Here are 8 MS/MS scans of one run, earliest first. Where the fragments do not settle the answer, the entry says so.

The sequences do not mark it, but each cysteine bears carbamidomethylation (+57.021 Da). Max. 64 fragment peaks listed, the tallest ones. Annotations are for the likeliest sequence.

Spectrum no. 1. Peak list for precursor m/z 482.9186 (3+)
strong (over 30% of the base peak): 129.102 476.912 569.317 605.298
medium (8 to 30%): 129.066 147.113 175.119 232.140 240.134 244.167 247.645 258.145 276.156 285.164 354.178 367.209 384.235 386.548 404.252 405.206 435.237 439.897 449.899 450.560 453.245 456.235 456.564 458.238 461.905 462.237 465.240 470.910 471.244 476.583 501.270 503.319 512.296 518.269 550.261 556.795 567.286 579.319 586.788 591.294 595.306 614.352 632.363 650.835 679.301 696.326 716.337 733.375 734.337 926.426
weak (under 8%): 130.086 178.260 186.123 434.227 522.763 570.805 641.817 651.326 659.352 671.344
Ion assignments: 147.113 [y1 +K] | 276.156 [y2 +E] | 404.252 [y3 +K] | 503.319 [y4 +V] | 632.363 [y5 +E] | 367.209 [y6^2+ +T] | 659.352 [y12^2+] | 129.102 [y1-H2O] | 130.086 [y1-NH3] | 258.145 [y2-H2O] | 614.352 [y5-H2O] | 354.178 [b4-H2O] | 453.245 [b5-H2O] | 567.286 [b6-H2O] | 696.326 [b7-H2O] | 926.426 [b9-H2O] | 641.817 [b12-H2O^2+] | 476.912 [p-H2O^3+]
Suggested sequence: EGGKVNETEVKEK
Posterior probability: 90%
Bond coverage: 7 of 12

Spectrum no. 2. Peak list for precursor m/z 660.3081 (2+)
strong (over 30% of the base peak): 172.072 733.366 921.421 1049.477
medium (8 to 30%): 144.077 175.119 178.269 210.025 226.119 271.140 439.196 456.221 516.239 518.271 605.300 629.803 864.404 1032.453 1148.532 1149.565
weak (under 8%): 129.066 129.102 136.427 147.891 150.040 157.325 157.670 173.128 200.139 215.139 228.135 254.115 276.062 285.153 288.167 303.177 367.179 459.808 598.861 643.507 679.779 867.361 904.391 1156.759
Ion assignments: 175.119 [y1 +R] | 303.177 [y2 +Q] | 518.271 [y4 +SQ] | 605.300 [y5 +S] | 733.366 [y6 +Q] | 367.179 [y6^2+] | 864.404 [y7 +M] | 921.421 [y8 +G] | 1049.477 [y9 +Q] | 172.072 [b1 +[+43.0058]-Q] | 271.140 [b2 +V] | 456.221 [b4 +QG] | 904.391 [y8-NH3] | 1032.453 [y9-NH3] | 516.239 [y9-H2O^2+] | 254.115 [b2-NH3] | 439.196 [b4-NH3] | 144.077 [a1] | 200.139 [VQ-CO internal] | 228.135 [VQ internal]
Suggested sequence: [+43.0058]-QVQGMQSSQQR
Posterior probability: 85%
Close rivals: something else (confidence 15%)
Bond coverage: 9 of 10 | Source protein: V-type proton ATPase subunit G 2 (Atp6v1g2, Q9WTT4)

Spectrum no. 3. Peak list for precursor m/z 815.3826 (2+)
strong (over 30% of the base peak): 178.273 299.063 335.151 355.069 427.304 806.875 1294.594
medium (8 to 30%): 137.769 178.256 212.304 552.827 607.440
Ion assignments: no assignments
Suggested sequence: no confident match

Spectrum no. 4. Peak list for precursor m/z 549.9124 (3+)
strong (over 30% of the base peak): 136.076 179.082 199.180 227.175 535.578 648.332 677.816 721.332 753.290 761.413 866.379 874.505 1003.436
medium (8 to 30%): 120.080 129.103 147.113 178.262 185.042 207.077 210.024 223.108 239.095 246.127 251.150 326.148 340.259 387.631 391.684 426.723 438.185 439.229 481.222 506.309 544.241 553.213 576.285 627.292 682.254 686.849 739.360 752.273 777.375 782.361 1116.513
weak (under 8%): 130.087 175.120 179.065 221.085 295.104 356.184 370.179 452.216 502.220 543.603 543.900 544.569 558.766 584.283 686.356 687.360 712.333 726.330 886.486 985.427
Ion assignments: 147.113 [y1 +K] | 438.185 [y3 +CM] | 553.213 [y4 +D] | 682.254 [y5 +E] | 753.290 [y6 +A] | 866.379 [y7 +L] | 1003.436 [y8 +H] | 502.220 [y8^2+] | 1116.513 [y9 +L] | 558.766 [y9^2+] | 627.292 [y10^2+ +H] | 677.816 [y11^2+ +T] | 452.216 [y11^3+] | 721.332 [y12^2+ +S] | 481.222 [y12^3+] | 207.077 [b1 +[+43.0058]-Y] | 782.361 [b6] | 391.684 [b6^2+] | 129.103 [y1-H2O] | 130.087 [y1-NH3] | 985.427 [y8-H2O] | 712.333 [y12-H2O^2+] | 179.082 [a1] | 544.241 [p-NH3^3+] | 251.150 [HL internal] | 326.148 [STH internal] | 439.229 [STHL internal] | 136.076 [immonium Y]
Suggested sequence: [+43.0058]-YSTHLHLAEDCMK
Posterior probability: 80%
Close rivals: something else (confidence 20%)

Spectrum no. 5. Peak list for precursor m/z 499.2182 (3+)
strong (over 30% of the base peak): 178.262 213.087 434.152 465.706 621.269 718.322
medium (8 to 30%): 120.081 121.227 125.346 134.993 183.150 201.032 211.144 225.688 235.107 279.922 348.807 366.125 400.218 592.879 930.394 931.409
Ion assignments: no assignments
Suggested sequence: unassigned

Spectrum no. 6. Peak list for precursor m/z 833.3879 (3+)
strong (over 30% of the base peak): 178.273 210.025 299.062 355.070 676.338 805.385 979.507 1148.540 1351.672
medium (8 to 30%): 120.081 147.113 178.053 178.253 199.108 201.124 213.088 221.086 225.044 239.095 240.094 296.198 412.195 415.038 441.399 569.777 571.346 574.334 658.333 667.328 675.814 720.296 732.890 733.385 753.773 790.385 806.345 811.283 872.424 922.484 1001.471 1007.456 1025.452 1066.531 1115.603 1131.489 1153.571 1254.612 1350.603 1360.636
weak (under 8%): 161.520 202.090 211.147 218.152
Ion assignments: no assignments
Suggested sequence: none found

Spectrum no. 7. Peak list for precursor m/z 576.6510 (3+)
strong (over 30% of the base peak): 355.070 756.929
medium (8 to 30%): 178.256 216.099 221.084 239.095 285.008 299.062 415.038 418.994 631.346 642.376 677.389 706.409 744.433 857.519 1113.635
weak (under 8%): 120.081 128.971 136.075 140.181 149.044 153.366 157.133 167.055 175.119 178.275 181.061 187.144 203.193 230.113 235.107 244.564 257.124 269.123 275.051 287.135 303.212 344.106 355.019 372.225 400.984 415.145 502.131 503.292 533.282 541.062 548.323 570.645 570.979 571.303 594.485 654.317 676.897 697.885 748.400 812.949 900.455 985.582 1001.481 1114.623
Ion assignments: 175.119 [y1 +R] | 303.212 [y2 +K] | 503.292 [y4 +AE] | 631.346 [y5 +Q] | 744.433 [y6 +L] | 857.519 [y7 +L] | 985.582 [y8 +Q] | 1113.635 [y9 +Q] | 642.376 [y11^2+ +GI] | 706.409 [y12^2+ +Q] | 756.929 [y13^2+ +T] | 216.099 [b2 +SQ] | 548.323 [y9-H2O^2+] | 697.885 [y12-NH3^2+] | 748.400 [y13-NH3^2+] | 570.645 [p-H2O^3+] | 570.979 [p-NH3^3+] | 269.123 [TQG-H2O internal] | 287.135 [TQG internal]
Suggested sequence: SQTQGIQQLLQAEKR
Posterior probability: 99%
Bond coverage: 11 of 14 | Source protein: V-type proton ATPase subunit G 2 (Atp6v1g2, Q9WTT4)

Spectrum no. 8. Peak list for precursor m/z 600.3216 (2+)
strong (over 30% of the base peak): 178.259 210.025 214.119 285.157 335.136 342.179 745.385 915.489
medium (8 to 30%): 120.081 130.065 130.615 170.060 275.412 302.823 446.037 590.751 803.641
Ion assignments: 745.385 [y7] | 915.489 [y9 +GL] | 214.119 [b2 +[+43.0058]-GI] | 285.157 [b3 +A] | 342.179 [b4 +G]
Suggested sequence: [+43.0058]-GIAGLGDVAEVR
Posterior probability: 40%
Close rivals: something else (confidence 60%)

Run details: Biological source: Mus musculus. Sample details: material: brain; time: adult; extract: 80S ribosome (monosome) proteins. Digestion enzyme: trypsin. For these measurements the instrument was Orbitrap Fusion Lumos and fragmentation was done by HCD.